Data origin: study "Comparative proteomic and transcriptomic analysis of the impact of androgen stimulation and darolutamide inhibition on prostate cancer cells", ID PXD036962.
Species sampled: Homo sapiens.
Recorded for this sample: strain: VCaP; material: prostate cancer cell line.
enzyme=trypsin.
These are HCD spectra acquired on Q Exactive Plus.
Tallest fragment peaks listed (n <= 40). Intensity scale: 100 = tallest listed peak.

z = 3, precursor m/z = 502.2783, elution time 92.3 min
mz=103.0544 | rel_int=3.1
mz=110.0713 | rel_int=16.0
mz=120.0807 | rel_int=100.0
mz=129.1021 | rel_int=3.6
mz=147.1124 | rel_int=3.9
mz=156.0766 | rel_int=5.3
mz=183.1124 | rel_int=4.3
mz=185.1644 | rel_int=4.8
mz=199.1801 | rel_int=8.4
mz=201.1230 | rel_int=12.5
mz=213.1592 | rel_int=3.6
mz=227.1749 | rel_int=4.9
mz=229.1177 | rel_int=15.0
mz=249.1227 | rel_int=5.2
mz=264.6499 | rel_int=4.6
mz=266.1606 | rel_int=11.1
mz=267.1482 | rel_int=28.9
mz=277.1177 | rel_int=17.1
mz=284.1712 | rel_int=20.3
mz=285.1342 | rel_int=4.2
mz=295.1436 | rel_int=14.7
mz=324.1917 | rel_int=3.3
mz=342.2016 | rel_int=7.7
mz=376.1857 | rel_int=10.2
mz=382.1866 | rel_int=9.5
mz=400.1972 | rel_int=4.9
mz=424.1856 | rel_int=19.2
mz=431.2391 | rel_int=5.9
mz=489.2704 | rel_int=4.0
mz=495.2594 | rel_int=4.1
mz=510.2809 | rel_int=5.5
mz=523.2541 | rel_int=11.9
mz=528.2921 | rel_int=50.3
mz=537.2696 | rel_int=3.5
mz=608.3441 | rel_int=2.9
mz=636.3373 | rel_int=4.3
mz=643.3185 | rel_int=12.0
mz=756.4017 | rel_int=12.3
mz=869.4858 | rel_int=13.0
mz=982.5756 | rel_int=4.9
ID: FFEVILIDPFHK, confident
Theoretical neutral mass: 1503.8126 Da; Mass error: +0.3 ppm; Matched intensity: 96%; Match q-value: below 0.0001; Protein match: Large ribosomal subunit protein eL15 (RPL15, P61313); Protein positions: 129-140; Observed mass: 1503.813 Da; Residues whose order the peaks leave open: none
Matched peaks: 110.07 [H immonium], 120.08 [F immonium], 129.10 [y(1)-H2O], 147.11 [y(1)], 185.16 [internal VI-CO], 199.18 [internal IL-CO], 201.12 [internal EV-CO], 213.16 [internal VI], 227.17 [internal IL], 229.12 [internal EV], 249.12 [internal FE-CO], 264.65 [y(4) 2+], 266.16 [y(2)-H2O], 267.15 [a(2)], 277.12 [internal FE], 284.17 [y(2)], 285.13 [internal FH], 295.14 [b(2)], 324.19 [internal EVI-H2O], 342.20 [internal EVI], 376.19 [internal FEV], 382.19 [internal PFH], 424.19 [b(3)], 431.24 [y(3)], 489.27 [internal FEVI], 495.26 [a(4)], 510.28 [y(4)-H2O], 523.25 [b(4)], 528.29 [y(4)], 608.34 [a(5)], 636.34 [b(5)], 643.32 [y(5)], 756.40 [y(6)], 869.49 [y(7)], 982.58 [y(8)]